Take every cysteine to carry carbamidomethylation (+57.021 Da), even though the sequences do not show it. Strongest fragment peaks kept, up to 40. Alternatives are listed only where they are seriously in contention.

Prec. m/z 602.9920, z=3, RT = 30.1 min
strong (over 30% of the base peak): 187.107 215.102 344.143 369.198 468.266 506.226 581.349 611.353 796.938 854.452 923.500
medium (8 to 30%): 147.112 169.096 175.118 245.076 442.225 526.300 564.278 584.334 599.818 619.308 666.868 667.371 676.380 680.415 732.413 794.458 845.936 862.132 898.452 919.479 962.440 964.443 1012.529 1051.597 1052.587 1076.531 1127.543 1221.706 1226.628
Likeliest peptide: none found
Precursor neutral mass: 1805.954 Da

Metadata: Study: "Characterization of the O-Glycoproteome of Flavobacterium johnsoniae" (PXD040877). Material from Flavobacterium johnsoniae UW101 was analysed. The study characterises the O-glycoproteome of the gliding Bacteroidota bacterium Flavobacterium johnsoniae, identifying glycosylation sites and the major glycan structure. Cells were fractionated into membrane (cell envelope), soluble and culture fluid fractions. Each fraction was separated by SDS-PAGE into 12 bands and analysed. Experimental condition: strain: UW101; material: soluble fraction; extract: SDS-PAGE gel bands, trypsin digest. Digested with trypsin. Instrument: Orbitrap Fusion Lumos.